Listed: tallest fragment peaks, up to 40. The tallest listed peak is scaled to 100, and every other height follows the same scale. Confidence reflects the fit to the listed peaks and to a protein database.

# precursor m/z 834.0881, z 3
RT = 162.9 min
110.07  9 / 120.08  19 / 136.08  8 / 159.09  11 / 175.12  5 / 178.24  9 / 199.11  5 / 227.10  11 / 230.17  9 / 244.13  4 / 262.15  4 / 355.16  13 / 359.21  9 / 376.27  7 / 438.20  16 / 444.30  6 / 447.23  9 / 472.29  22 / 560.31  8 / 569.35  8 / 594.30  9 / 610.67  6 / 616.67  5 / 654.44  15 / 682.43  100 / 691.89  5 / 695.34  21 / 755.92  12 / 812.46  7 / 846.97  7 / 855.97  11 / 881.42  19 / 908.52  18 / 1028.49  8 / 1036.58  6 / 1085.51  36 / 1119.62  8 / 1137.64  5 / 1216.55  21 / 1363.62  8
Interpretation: [+229.1629]-ELPLPEQTFMGFWTFGQSR, almost certain
Elemental formula: C114[13C]4H171N26[15N]O31S
Explained intensity: 78%
Bond coverage: 16 of 18
Fragment matches:
110.07  9 (unknown) / 120.08  19 (imm. F) / 136.08  8 (unknown) / 159.09  11 (imm. W) / 175.12  5 (y1) / 178.24  9 (unknown) / 199.11  5 (PE-CO internal) / 227.10  11 (PE internal) / 230.17  9 (cleaved tag) / 244.13  4 (unknown) / 262.15  4 (y2) / 355.16  13 (PEQ internal) / 359.21  9 (b1) / 376.27  7 (unknown) / 438.20  16 (unknown) / 444.30  6 (a2) / 447.23  9 (y4) / 472.29  22 (b2) / 560.31  8 (unknown) / 569.35  8 (b3) / 594.30  9 (y5) / 610.67  6 (unknown) / 616.67  5 (unknown) / 654.44  15 (a4) / 682.43  100 (b4) / 691.89  5 (unknown) / 695.34  21 (y6) / 755.92  12 (unknown) / 812.46  7 (unknown) / 846.97  7 (unknown) / 855.97  11 (unknown) / 881.42  19 (y7) / 908.52  18 (b6) / 1028.49  8 (y8) / 1036.58  6 (b7) / 1085.51  36 (y9) / 1119.62  8 (b8-H2O) / 1137.64  5 (b8) / 1216.55  21 (y10) / 1363.62  8 (y11)

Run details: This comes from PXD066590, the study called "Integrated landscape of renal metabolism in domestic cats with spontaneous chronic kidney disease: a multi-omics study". Sample: Felis catus. Experimental condition: material: kidney cortex. Proteolysis was carried out with trypsin. MS used: Orbitrap Fusion Lumos.